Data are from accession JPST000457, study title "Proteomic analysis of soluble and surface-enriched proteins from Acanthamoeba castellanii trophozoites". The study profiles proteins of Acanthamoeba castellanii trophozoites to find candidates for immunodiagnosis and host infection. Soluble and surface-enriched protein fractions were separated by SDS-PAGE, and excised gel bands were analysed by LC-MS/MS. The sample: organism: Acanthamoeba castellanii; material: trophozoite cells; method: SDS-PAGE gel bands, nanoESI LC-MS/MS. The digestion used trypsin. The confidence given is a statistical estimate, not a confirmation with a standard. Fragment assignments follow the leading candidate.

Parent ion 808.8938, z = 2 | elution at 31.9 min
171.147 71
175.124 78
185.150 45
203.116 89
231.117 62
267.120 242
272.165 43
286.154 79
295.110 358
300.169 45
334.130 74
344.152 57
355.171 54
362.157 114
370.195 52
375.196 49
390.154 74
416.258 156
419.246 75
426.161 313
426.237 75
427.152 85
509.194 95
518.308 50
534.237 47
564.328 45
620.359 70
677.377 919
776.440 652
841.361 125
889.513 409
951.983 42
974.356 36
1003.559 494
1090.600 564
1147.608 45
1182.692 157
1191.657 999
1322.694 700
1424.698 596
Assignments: 267.120 -> a2; 286.154 -> y2-NH3; 295.110 -> b2; 416.258 -> y3; 509.194 -> b4-H2O; 620.359 -> y5; 677.377 -> y6; 776.440 -> y7; 841.361 -> b7; 889.513 -> y8; 1003.559 -> y9; 1090.600 -> y10; 1191.657 -> y11; 1322.694 -> y12; 1424.698 -> b13-H2O
Best match: M(+15.99)FMTSNLVGGFLQR
Confidence: very strong, 99%
Close rivals: -
PTMs: oxidation on M1
Elemental formula: C71H113N19O20S2
Calculated mass: 1615.7851 Da
Precursor error: -7.4 ppm
Explained intensity: 77%
Backbone bonds with an ion: 9 of 13